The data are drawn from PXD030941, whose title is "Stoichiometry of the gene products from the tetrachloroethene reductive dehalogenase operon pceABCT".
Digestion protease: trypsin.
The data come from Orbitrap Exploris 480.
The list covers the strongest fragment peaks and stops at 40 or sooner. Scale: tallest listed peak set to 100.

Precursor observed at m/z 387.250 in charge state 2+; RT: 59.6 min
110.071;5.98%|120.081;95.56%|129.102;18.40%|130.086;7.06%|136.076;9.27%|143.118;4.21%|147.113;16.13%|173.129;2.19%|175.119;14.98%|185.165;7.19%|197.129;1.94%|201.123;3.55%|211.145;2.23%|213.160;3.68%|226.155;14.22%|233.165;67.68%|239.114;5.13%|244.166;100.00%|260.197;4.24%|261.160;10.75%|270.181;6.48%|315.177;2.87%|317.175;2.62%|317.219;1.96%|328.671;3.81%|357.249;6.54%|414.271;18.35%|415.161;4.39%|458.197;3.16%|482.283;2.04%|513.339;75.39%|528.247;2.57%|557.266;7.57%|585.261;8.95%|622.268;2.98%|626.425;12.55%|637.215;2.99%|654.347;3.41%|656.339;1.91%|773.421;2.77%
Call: FIVGLPK
Match confidence: low, 60%
Runners-up: FLGVLPK (low, 40%)
Another sequence also explains some of the peaks.
Fragment annotation for the leading candidate:
mz,ion
244.166,y2
120.081,imm F
513.339,y5
233.165,a2
129.102,y1-H2O
414.271,y4
147.113,y1
226.155,y2-H2O
626.425,y6
261.160,b2
185.165,internal-IV-CO
130.086,y1-NH3
357.249,y3
270.181,internal-IVG
213.160,internal-IV
211.145,internal-LP